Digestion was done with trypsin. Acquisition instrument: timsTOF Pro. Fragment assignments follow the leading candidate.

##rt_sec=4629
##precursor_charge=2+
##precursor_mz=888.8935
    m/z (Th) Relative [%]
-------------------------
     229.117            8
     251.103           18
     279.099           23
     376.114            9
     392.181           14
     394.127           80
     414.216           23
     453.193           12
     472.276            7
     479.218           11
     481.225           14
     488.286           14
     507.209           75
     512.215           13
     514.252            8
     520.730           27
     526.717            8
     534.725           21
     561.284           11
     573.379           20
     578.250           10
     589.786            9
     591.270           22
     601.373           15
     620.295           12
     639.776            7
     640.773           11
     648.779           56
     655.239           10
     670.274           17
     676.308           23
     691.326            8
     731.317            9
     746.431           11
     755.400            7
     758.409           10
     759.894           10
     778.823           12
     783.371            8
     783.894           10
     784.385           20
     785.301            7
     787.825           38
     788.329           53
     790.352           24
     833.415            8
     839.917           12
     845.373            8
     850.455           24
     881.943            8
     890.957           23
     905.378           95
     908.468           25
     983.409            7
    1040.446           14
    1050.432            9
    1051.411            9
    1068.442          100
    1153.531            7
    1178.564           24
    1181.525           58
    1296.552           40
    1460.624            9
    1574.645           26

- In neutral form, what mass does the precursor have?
  (m/z − 1.00728) × 2 = 1775.772 Da.

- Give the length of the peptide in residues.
  Residues: 14.

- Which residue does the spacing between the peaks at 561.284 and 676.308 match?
  The peaks are 115.024 apart, matching aspartate (D) with residue mass 115.027.

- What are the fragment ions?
  b8 = 1068.442 | b7 = 905.378 | DYD internal = 394.127 | DYLD internal = 507.209 | b9 = 1181.525 | b10(2+) = 648.779 | b12(2+) 13C = 788.329 | b10 = 1296.552 | b12(2+) = 787.825 | b12 = 1574.645 | b6 = 790.352 | DY internal = 279.099 | b3 = 414.216 | b5 = 676.308 | b9(2+) = 591.270 | b8(2+) = 534.725 | DY-CO internal = 251.103 | DYL internal = 392.181 | a8 = 1040.446 | y4 = 481.225 | b7(2+) = 453.193 | b12-H2O(2+) = 778.823 | b4 = 561.284 | y5-H2O = 578.250 | b8-H2O = 1050.432 | b8-NH3 = 1051.411 | LD internal = 229.117 | y6-H2O = 691.326 | a9 = 1153.531 | b10-H2O(2+) = 639.776

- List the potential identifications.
  IHYFDNDYLDYDIA, confident

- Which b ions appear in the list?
  b3, b4, b5, b6, b7, b8, b9, b10 and b12.